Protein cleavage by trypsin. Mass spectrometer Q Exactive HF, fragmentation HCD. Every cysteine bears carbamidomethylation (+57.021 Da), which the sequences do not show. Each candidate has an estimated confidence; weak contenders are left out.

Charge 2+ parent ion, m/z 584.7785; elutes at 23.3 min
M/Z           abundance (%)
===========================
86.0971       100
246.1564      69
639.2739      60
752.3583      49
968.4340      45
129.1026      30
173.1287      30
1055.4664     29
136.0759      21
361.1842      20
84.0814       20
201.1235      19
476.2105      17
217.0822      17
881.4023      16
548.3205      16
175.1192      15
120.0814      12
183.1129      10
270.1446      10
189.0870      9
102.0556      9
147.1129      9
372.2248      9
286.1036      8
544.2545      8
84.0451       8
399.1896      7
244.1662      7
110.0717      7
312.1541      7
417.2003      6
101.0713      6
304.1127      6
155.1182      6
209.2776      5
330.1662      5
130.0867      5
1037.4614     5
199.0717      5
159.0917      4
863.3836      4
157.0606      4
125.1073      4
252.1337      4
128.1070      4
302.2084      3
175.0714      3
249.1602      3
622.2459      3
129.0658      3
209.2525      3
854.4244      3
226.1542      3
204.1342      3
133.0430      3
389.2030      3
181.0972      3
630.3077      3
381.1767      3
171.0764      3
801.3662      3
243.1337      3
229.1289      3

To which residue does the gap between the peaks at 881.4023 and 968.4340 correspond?
The interval measures 87.0317 and matches serine (S), residue mass 87.0320.

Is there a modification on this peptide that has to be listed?
Nope.

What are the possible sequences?
LSSELYDDAR
Assignment confidence: almost certain

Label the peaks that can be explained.
84.0451 (imm E-H2O) | 86.0971 (imm L/I) | 102.0556 (imm E) | 136.0759 (imm Y) | 157.0606 (int(SS-H2O)) | 173.1287 (a2+) | 175.0714 (int(SS)) | 175.1192 (y1+) | 183.1129 (b2-H2O+) | 189.0870 (int(SE-CO)) | 199.0717 (int(SE-H2O)) | 201.1235 (b2+) | 217.0822 (int(SE)) | 229.1289 (y2-NH3+) | 243.1337 (int(EL)) | 246.1564 (y2+) | 270.1446 (b3-H2O+) | 286.1036 (int(SSE-H2O)) | 304.1127 (int(SSE)) | 312.1541 (int(SEL-H2O)) | 330.1662 (int(SEL)) | 361.1842 (y3+) | 389.2030 (a4+) | 399.1896 (b4-H2O+) | 417.2003 (b4+) | 476.2105 (y4+) | 622.2459 (y5-NH3+) | 639.2739 (y5+) | 752.3583 (y6+) | 863.3836 (y7-H2O+) | 881.4023 (y7+) | 968.4340 (y8+) | 1037.4614 (y9-H2O+) | 1055.4664 (y9+)

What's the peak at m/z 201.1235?
Peak at m/z 201.1235, assigned b2+: the first 2 residues (LS), charge 1+.